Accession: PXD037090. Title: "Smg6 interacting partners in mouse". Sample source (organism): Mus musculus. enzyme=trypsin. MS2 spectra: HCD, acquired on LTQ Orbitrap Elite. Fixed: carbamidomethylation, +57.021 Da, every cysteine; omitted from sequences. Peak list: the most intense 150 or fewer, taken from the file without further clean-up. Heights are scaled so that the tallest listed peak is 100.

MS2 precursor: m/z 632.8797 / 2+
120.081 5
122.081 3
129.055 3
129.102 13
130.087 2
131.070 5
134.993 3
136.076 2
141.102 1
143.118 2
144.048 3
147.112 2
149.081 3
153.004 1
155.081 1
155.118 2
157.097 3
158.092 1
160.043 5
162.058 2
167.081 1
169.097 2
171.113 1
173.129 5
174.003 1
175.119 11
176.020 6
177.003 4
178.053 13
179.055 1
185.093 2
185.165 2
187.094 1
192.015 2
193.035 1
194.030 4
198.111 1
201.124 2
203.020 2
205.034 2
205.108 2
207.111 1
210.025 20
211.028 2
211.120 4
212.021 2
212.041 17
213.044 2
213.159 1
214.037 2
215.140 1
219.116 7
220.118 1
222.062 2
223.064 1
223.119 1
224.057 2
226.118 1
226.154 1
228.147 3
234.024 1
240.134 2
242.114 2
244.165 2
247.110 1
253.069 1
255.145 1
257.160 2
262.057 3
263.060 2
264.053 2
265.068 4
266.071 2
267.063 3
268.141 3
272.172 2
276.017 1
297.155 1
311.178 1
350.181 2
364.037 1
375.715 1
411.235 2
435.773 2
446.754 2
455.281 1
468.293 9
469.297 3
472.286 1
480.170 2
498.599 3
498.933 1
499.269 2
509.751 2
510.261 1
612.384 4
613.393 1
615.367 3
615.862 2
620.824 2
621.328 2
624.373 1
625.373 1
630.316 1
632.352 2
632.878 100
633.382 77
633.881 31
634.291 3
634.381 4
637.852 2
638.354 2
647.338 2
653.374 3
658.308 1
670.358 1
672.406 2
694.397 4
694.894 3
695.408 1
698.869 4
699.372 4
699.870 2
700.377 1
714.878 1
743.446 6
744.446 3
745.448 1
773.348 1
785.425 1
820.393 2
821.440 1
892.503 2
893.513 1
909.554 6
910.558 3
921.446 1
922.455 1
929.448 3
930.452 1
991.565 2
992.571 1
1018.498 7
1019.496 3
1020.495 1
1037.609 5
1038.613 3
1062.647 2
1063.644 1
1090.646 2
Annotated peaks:
- y1 +R, 175.119
- y6, 612.384
- y9 +PSL, 909.554
- y9 2+, 455.281
- y11 +GA, 1037.609
- b2 +AR, 228.147
- b7, 653.374
- b8 2+ +P, 375.715
- b9 2+ +A, 411.235
- b10 +A, 892.503
- b10 2+, 446.754
- b11 +V, 991.565
- b12 +V, 1090.646
- y1-NH3, 158.092
- y2-NH3, 257.160
- b2-NH3, 211.120
- b3-NH3, 268.141
- a12, 1062.647
- prec 2+, 632.878
- y6 M+1, 613.393
- prec 2+ M+1, 633.382
- prec 2+ M+2, 633.881
- prec 2+ M+3, 634.381
- b10 M+1, 893.513
- y9 M+1, 910.558
- b11 M+1, 992.571
- y11 M+1, 1038.613
- a12 M+1, 1063.644
Possible identities:
1. ARGAPSLPAAVVR (0.99)
PTMs: none
Elemental formula: C55H97N19O15
Monoisotopic mass: 1263.7412 Da
Share of listed intensity explained: 46%
Backbone bonds with an ion: 8 of 12
Measured neutral mass: 1263.745 Da
Order not shown by the fragments: A1-R2, G3-A4, P5-L7